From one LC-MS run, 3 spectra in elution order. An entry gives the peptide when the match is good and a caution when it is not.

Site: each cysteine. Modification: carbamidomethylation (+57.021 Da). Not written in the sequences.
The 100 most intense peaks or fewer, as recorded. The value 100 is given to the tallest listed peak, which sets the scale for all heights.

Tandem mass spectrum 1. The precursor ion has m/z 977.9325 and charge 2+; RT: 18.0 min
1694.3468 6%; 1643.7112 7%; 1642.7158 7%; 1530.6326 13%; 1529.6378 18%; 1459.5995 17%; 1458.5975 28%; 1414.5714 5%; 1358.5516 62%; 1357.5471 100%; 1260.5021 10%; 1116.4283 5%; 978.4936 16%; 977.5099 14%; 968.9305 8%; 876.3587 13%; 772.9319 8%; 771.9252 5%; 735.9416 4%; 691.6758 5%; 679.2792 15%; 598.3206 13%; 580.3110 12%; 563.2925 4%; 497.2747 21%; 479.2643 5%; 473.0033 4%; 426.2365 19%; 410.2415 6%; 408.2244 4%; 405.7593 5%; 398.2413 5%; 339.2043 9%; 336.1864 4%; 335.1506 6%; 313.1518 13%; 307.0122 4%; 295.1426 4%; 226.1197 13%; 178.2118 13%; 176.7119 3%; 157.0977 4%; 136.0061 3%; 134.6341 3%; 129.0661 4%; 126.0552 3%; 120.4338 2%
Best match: SPQLATPGSSH(+15.99)PGEEECR (confidence 35%)
Ion assignments: 157.10 a2+, 226.12 internal PQ, 295.14 b3-H2O+, 313.15 b3+, 335.15 y2+, 339.20 internal PQL, 398.24 a4+, 408.22 b4-H2O+, 410.24 internal PQLA, 426.24 b4+, 479.26 b5-H2O+, 497.27 b5+, 580.31 b6-H2O+, 598.32 b6+, 679.28 y12++, 876.36 y7+, 968.93 precursor-H2O++, 1260.50 y11+, 1357.55 y12+, 1358.55 y12+ isotope, 1458.60 y13+, 1459.60 y13+ isotope, 1529.64 y14+, 1530.63 y14+ isotope, 1642.72 y15+, 1643.71 y15+ isotope

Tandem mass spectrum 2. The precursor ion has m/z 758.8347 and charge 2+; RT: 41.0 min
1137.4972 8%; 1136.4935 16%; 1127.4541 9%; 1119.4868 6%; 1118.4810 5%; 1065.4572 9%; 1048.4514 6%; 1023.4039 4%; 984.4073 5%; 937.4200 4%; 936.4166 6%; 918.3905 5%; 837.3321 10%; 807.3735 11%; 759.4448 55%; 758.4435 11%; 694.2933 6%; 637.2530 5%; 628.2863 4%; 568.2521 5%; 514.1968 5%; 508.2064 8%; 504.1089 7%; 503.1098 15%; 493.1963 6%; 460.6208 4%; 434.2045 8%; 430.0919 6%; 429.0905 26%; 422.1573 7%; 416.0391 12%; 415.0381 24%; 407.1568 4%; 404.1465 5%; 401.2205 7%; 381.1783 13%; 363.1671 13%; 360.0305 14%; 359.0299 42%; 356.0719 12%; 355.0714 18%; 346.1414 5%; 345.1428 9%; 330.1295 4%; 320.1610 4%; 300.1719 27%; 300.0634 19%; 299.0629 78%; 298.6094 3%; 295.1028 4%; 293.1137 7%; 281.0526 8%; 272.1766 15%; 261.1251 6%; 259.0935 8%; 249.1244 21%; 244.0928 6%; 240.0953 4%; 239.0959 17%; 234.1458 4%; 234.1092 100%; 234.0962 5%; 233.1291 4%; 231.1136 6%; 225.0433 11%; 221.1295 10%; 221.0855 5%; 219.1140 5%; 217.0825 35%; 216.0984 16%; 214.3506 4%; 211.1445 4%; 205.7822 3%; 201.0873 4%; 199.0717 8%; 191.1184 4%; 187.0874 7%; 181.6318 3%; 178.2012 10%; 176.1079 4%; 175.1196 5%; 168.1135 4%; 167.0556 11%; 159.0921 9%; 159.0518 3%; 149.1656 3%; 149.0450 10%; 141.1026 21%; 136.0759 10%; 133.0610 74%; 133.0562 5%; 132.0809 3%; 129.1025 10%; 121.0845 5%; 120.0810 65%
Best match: LWTDQYEEAFTN (confidence 99%)
Precursor mass error: +2.0 ppm
Intensity explained: 50%
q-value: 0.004
Order not fixed by the main ion series: L1-W2, D4-Y6
Ion assignments: 120.08 F immonium, 121.08 F immonium isotope, 133.06 y1+, 136.08 Y immonium, 159.09 W immonium, 191.12 internal AF-CO, 201.09 internal EA, 216.10 y2-H2O+, 217.08 y2-NH3+, 219.11 internal AF, 221.13 internal FT-CO, 231.11 internal FT-H2O, 234.11 y2+, 244.09 internal DQ, 249.12 internal FT, 259.09 internal EE, 272.18 a2+, 293.11 internal YE, 300.17 b2+, 320.16 internal AFT, 330.13 internal EEA, 345.14 internal TDQ, 363.17 y3-H2O+, 381.18 y3+, 401.22 b3+, 404.15 internal YEE-H2O, 407.16 internal DQY, 422.16 internal YEE, 434.20 y4-H2O+, 493.20 internal YEEA, 508.21 internal TDQY, 807.37 b6+, 936.42 b7+, 937.42 b7+ isotope, 984.41 y8-NH3+, 1065.46 b8+, 1118.48 b9-H2O+, 1119.49 b9-H2O+ isotope, 1136.49 b9+, 1137.50 b9+ isotope

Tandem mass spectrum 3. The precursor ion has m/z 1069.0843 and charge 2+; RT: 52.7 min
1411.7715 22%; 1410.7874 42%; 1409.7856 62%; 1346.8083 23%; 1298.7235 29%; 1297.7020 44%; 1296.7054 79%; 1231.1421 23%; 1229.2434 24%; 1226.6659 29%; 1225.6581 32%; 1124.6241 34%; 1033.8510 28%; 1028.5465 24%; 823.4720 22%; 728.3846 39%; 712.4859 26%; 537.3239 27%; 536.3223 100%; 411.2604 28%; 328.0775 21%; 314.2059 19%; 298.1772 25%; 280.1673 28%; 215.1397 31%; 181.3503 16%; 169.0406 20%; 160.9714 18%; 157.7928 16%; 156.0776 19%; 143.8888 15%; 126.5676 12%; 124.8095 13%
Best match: ITTDPTVLATTLNM(+15.99)LPGLIH (confidence 90%)
Precursor mass error: +1.9 ppm
Intensity explained: 62%
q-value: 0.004
Order not fixed by the main ion series: I1-T2, T3-V7, T11-L15, P16-I19
Ion assignments: 156.08 y1+, 215.14 b2+, 298.18 b3-H2O+, 314.21 internal TVL, 411.26 internal PTVL, 536.32 y5+, 537.32 y5+ isotope, 728.38 b7+, 1124.62 y10+, 1225.66 y11+, 1226.67 y11+ isotope, 1296.71 y12+, 1297.70 y12+ isotope, 1409.79 y13+, 1410.79 y13+ isotope

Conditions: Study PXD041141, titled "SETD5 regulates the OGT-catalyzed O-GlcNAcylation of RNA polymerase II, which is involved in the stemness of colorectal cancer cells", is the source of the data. Sample origin: Homo sapiens. Recorded for this sample: strain: HEK293T; material: cells, anti-FLAG immunoprecipitate (SETD5 gel band); genotype: Flag-SETD5 and OGT overexpression; treatment: Thiamet-G (OGA inhibitor); extract: anti-FLAG immunoprecipitation, in-gel tryptic digest. Enzymatic digestion was performed using trypsin. The instrument was Orbitrap Fusion Lumos, and the fragmentation method was HCD.